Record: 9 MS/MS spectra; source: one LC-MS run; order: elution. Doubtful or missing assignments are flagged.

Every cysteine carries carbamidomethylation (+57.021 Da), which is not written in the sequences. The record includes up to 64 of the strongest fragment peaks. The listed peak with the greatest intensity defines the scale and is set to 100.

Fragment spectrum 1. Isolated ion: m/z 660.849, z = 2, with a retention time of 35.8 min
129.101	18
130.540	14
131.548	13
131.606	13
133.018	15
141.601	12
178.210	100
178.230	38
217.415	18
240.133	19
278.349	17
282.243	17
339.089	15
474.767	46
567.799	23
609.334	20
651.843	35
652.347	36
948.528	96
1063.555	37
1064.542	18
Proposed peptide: EKDPK[+114.0429]YSALR
Estimated probability: 0.90
Mods: a diglycine remnant of ubiquitin on K5; Share of listed intensity explained: 47%; Bond coverage: 3 of 9; Taxon: Homo sapiens; Neutral mass: 1319.683 Da
Fragment matches:
b2-H2O: 240.133
y7++: 474.767
y5: 609.334
precursor-H2O++: 651.843
precursor-NH3++: 652.347
y7: 948.528
y8: 1063.555

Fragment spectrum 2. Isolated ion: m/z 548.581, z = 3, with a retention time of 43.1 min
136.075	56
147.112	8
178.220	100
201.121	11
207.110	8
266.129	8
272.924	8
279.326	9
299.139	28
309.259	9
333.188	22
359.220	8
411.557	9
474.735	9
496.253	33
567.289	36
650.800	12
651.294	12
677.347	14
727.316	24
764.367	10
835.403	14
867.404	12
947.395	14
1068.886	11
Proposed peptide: YYQK[+114.0429]GYCAYGTR
Estimated probability: 0.90
Mods: a diglycine remnant of ubiquitin on K4; Share of listed intensity explained: 47%; Bond coverage: 5 of 11; Taxon: Homo sapiens; Neutral mass: 1642.721 Da
Fragment matches:
Y immonium: 136.075
a2: 299.139
y3: 333.188
y4: 496.253
y5: 567.289
y10-NH3++: 650.800
y6: 727.316
y8: 947.395

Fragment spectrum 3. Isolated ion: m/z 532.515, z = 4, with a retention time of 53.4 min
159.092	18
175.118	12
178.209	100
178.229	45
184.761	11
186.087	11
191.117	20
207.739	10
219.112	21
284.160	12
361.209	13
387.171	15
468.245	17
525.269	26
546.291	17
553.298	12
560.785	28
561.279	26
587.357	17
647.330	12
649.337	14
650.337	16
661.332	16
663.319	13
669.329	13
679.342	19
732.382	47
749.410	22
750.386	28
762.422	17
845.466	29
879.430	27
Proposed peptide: GK[+114.0429]AHAAVWNAQEAQADFAK
Estimated probability: 0.90
Mods: a diglycine remnant of ubiquitin on K2; Share of listed intensity explained: 49%; Bond coverage: 8 of 18; Taxon: Homo sapiens; Neutral mass: 2126.031 Da
Fragment matches:
W immonium: 159.092
int(NA): 186.087
int(FA-CO): 191.117
int(FA): 219.112
b8++: 468.245
b9++: 525.269
b10++: 560.785
b5-H2O: 561.279
b6: 650.337
y6-H2O: 661.332
y6: 679.342
b7-NH3: 732.382
b7: 749.410
y7: 750.386
y8: 879.430

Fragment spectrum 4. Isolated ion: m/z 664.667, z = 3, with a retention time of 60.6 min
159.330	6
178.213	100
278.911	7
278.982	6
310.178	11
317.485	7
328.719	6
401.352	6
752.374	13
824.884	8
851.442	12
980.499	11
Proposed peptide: KTYFTEK[+114.0429]EVQQWYK
Estimated probability: 0.65
Competing matches: K[+114.0429]TYFTEKEVQQWYK (prob. 0.25)
Taxon: Homo sapiens; Neutral mass: 1990.979 Da
Fragment matches (best match):
y2: 310.178
y5: 752.374
y6: 851.442
y7: 980.499

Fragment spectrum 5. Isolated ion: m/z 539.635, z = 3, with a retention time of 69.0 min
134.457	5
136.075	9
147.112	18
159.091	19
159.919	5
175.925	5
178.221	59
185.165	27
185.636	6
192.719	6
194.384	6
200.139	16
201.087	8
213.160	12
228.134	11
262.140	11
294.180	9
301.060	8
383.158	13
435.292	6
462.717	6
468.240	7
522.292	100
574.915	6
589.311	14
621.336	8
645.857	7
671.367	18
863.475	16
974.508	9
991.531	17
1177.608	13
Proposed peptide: VLNLWQK[+114.0429]NNVFK
Estimated probability: 0.99
Mods: a diglycine remnant of ubiquitin on K7; Share of listed intensity explained: 35%; Bond coverage: 8 of 11; Taxon: Homo sapiens; Neutral mass: 1615.883 Da
Fragment matches:
y1: 147.112
W immonium: 159.091
a2: 185.165
b2: 213.160
y2: 294.180
y8++: 589.311
y5: 621.336
y9++: 645.857
y6: 863.475
y7-NH3: 974.508
y7: 991.531
y8: 1177.608

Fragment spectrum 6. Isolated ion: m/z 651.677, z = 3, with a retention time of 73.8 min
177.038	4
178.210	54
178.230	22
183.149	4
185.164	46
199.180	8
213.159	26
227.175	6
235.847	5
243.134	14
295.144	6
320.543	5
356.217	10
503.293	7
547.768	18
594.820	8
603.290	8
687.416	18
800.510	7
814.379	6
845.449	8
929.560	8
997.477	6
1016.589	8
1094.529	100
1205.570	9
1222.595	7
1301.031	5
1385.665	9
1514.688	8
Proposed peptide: IVILEYQPSK[+114.0429]NMFEK
Estimated probability: 0.90
Competing matches: IVILEYQPSKNMFEK[+114.0429] (prob. 0.10)
Mods: a diglycine remnant of ubiquitin on K10; Share of listed intensity explained: 62%; Bond coverage: 7 of 14; Taxon: Homo sapiens; Neutral mass: 1952.009 Da
Fragment matches (best match):
a2: 185.164
int(IL-CO): 199.180
b2: 213.159
int(IL): 227.175
int(LE): 243.134
int(ILE): 356.217
y8++: 547.768
y9-NH3++: 603.290
y12++: 814.379
y7: 997.477
y8: 1094.529
y9-NH3: 1205.570
y9: 1222.595
y10: 1385.665
y11: 1514.688

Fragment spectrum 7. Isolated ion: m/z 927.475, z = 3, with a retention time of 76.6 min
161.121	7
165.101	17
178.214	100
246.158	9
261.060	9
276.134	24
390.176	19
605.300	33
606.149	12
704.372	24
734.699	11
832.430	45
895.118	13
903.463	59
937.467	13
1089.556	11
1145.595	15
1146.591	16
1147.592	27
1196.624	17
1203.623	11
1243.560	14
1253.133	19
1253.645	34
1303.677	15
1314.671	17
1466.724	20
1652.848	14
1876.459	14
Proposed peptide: FQNVADLHLYLYSAK[+114.0429]AQVSGQSAR
Estimated probability: 0.90
Mods: a diglycine remnant of ubiquitin on K15; Share of listed intensity explained: 55%; Bond coverage: 11 of 23; Taxon: Homo sapiens; Neutral mass: 2779.403 Da
Fragment matches:
y2: 246.158
b2: 276.134
b3: 390.176
y6: 605.300
y7: 704.372
y8: 832.430
y9: 903.463
y10: 1145.595
y20++: 1146.591
y22++: 1253.133
y22++ M+1: 1253.645
y12: 1303.677
b11: 1314.671
y13: 1466.724

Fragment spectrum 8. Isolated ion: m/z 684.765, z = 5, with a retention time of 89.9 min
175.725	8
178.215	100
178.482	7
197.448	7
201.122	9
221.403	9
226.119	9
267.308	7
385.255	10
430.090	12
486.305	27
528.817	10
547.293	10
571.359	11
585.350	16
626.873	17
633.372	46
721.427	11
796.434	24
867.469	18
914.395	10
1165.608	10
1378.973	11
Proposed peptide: DIVHKPGPIVLTVAK[+114.0429]CWDPSPQAYFTLPR
Estimated probability: 0.80
Competing matches: DIVHK[+114.0429]PGPIVLTVAKCWDPSPQAYFTLPR (prob. 0.05)
Taxon: Homo sapiens; Neutral mass: 3418.789 Da
Fragment matches (best match):
a2: 201.122
int(PQ): 226.119
y3: 385.255
y4: 486.305
b10++: 528.817
b11++: 585.350
b12-H2O++: 626.873
y5: 633.372
y6: 796.434
y7: 867.469

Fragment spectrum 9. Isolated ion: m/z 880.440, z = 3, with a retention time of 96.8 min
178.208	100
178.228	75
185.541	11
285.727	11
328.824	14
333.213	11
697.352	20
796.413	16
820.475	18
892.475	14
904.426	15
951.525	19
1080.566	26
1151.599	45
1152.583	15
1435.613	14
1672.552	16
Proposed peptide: LSDSQK[+114.0429]MPTSWLAEMTSSVISVK
Estimated probability: 0.90
Mods: a diglycine remnant of ubiquitin on K6; Share of listed intensity explained: 31%; Bond coverage: 6 of 22; Taxon: Homo sapiens; Neutral mass: 2638.298 Da
Fragment matches:
y3: 333.213
y8: 820.475
b7: 904.426
y9: 951.525
y10: 1080.566
y11: 1151.599

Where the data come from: The sample under study is from Homo sapiens. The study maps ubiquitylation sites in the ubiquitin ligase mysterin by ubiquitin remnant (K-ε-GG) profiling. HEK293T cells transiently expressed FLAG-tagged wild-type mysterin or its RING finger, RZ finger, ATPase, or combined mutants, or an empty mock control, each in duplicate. Digested with trypsin. Note that the data were acquired on Orbitrap Fusion Lumos with HCD fragmentation.